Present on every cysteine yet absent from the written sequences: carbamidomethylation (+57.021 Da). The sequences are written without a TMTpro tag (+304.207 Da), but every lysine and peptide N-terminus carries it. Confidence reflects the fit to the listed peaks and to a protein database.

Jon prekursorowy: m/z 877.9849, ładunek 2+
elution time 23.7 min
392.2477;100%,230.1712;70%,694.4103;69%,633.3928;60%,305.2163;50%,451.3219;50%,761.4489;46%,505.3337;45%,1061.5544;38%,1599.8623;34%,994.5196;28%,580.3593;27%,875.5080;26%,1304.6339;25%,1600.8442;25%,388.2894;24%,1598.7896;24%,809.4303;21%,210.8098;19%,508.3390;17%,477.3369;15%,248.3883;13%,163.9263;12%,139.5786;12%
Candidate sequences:
  SLQQNADNEK (confidence 99%)
Mods: only the fixed ones
Theoretical neutral mass: 1753.9456 Da
Precursor mass error: +5.5 ppm
Cleavages seen: 9 of 9
Source protein: Receptor-type tyrosine-protein phosphatase N2 (Ptprn2, P80560)
Species: Mus musculus
Order taken from the database: none
Peak labels:
392.2477;100% (b1),230.1712;70% (none),694.4103;69% (y3),633.3928;60% (b3),305.2163;50% (intact tag),451.3219;50% (y1),761.4489;46% (b4),505.3337;45% (b2),1061.5544;38% (b7),1599.8623;34% (none),994.5196;28% (y6),580.3593;27% (y2),875.5080;26% (b5),1304.6339;25% (b9),1600.8442;25% (none),388.2894;24% (none),1598.7896;24% (none),809.4303;21% (y4),210.8098;19% (none),508.3390;17% (none),477.3369;15% (a2),248.3883;13% (none),163.9263;12% (none),139.5786;12% (none)

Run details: The sample was taken from Mus musculus. Sample conditions: material: medial prefrontal cortex. Digestion enzyme: trypsin. Measured on Orbitrap Fusion Lumos.